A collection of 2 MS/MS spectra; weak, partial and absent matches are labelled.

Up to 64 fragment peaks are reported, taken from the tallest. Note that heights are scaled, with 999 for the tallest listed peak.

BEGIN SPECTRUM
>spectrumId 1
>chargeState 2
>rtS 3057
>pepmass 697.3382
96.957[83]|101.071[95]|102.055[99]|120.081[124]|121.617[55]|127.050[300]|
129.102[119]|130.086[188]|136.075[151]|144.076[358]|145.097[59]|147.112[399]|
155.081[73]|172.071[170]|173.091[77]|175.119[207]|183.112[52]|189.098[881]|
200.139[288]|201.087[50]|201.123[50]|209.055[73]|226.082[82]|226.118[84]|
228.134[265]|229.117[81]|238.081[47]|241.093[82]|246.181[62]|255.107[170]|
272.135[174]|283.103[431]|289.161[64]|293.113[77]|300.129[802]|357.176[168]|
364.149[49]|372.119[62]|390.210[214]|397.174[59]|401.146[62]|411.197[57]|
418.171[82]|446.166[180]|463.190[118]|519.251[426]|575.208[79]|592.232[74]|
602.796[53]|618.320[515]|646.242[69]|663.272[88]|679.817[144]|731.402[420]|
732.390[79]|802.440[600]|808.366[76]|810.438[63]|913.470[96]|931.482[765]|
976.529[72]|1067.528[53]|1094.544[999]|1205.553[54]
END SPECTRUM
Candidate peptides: {"(cam)-NQYEALVETNR": 0.75}
Observed mass: 1392.662 Da
Annotated peaks:
1094.544: y9
300.129: b2
931.482: y8
802.440: y7
618.320: y5
283.103: b2-NH3
519.251: y4
731.402: y6
144.076: a1
390.210: y3
175.119: y1
446.166: b3-NH3
272.135: a2
172.071: b1
136.075: immonium Y
463.190: b3
102.055: immonium E
913.470: y8-H2O
101.071: immonium Q
663.272: b5
229.117: internal VE
575.208: b4-NH3
293.113: internal YE
173.091: internal EA-CO
592.232: b4
646.242: b5-NH3
289.161: y2
602.796: y10-H2O²⁺
201.087: internal EA
201.123: internal VE-CO
364.149: internal YEA

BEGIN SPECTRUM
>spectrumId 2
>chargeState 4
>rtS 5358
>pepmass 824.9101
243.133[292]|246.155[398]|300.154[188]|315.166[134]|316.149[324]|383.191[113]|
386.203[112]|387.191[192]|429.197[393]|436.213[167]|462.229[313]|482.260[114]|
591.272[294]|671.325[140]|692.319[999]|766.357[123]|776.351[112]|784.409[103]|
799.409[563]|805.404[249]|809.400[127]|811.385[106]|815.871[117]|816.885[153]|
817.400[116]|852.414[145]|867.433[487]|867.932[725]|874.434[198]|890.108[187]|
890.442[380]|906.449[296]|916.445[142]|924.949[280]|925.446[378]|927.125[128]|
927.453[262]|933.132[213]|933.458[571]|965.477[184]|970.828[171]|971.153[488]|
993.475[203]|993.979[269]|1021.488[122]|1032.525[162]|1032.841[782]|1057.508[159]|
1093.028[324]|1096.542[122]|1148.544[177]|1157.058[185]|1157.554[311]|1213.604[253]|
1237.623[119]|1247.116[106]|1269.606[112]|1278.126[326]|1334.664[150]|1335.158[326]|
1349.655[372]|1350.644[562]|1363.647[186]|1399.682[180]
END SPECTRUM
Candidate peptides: {"TVN(deam)ALEIELQAQHNLRDSLEN(deam)TLTESEAR": 0.75}
Observed mass: 3295.611 Da
Annotated peaks:
692.319: y6
1032.841: y27³⁺
867.932: y15²⁺
1350.644: y12
246.155: y2
429.197: internal N(deam)ALE
890.442: y23³⁺ isotope
925.446: y16²⁺ isotope
1335.158: y23²⁺ isotope
1278.126: y22²⁺
316.149: b3
1093.028: y19²⁺
462.229: y4
1157.554: y20²⁺ isotope
906.449: y8
591.272: y5
243.133: internal LE
924.949: y16²⁺
993.979: y17²⁺ isotope
1213.604: y21²⁺
805.404: y7
933.132: y24³⁺
993.475: y17²⁺
387.191: b4
300.154: internal N(deam)AL
890.108: y23³⁺
1157.058: y20²⁺
965.477: b17-NH3²⁺
1148.544: y20-NH3²⁺
970.828: y25³⁺
1057.508: y18²⁺
1334.664: y23²⁺
852.414: y22³⁺
916.445: y16-NH3²⁺
809.400: y21³⁺
1021.488: y9
1237.623: b22-H2O²⁺
482.260: b5-H2O
1269.606: y22-NH3²⁺
811.385: y14²⁺

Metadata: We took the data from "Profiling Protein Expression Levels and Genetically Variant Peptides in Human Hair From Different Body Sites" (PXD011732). The sample analysed here came from Homo sapiens. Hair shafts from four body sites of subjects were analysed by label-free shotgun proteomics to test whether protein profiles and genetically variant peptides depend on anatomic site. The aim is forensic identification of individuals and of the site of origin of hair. Enzyme used for proteolysis: trypsin. Instrument: Q Exactive, HCD.